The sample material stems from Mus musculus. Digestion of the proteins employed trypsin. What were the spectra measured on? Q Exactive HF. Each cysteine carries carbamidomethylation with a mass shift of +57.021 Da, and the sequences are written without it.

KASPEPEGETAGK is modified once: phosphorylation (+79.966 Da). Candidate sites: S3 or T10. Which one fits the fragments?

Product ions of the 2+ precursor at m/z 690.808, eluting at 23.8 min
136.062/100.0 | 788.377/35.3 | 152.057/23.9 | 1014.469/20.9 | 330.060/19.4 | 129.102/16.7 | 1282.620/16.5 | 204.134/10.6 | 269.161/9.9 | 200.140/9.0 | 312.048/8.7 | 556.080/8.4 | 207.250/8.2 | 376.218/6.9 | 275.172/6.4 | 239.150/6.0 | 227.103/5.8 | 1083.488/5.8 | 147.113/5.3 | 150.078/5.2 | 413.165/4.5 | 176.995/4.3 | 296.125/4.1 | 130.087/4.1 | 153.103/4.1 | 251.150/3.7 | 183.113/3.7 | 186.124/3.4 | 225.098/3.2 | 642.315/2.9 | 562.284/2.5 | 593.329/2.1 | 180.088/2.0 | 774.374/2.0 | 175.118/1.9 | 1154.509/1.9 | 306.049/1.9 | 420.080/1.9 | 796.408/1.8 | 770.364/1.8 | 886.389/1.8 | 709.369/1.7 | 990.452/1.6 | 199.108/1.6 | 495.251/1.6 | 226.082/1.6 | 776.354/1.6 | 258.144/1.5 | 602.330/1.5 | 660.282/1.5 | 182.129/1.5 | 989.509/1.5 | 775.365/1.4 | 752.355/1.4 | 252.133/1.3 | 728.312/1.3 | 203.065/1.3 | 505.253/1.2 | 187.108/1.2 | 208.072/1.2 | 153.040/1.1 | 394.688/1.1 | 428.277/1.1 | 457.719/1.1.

The modification is assigned to S3: KAS[Phospho]PEPEGETAGK. The signal assigned to y4 at 376.218, y8 at 788.377 and y10 at 1014.469 is compatible with S3 and not with T10.

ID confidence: almost certain, 99%
Peak assignments: y1-H2O (129.102), y1-NH3 (130.087), y1 (147.113), b2-H2O (182.129), b2-NH3 (183.113), y2-H2O (186.124), y2-NH3 (187.108), b2 (200.140), y2 (204.134), y3-NH3 (258.144), b3-H3PO4 (269.161), y3 (275.172), y4 (376.218), y8++ (394.688), internal-EPEG (413.165), b5-H3PO4 (495.251), y5 (505.253), y6 (562.284), y8-H2O (770.364), y8 (788.377), y10 (1014.469), y11-H3PO4 (1083.488)